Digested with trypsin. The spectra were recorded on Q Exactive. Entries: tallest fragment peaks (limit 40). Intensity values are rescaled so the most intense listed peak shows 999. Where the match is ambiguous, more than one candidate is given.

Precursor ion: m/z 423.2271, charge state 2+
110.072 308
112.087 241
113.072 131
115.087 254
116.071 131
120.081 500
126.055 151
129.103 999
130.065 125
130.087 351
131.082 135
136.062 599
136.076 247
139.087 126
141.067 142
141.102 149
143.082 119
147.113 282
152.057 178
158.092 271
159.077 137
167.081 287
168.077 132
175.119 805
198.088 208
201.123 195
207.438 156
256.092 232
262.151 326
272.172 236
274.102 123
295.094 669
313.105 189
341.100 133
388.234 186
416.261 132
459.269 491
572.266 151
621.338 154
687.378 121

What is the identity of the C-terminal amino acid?
R, that is, arginine.

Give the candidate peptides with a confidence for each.
ASDIAAAAR
Estimated probability: 99%
Other possibilities: nothing close

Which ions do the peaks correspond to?
  175.119 y1
  388.234 y4
  459.269 y5
  687.378 y7
  159.077 b2
  274.102 b3
  158.092 y1-NH3
  141.067 b2-H2O
  256.092 b3-H2O
  131.082 a2
  112.087 imm. R-NH3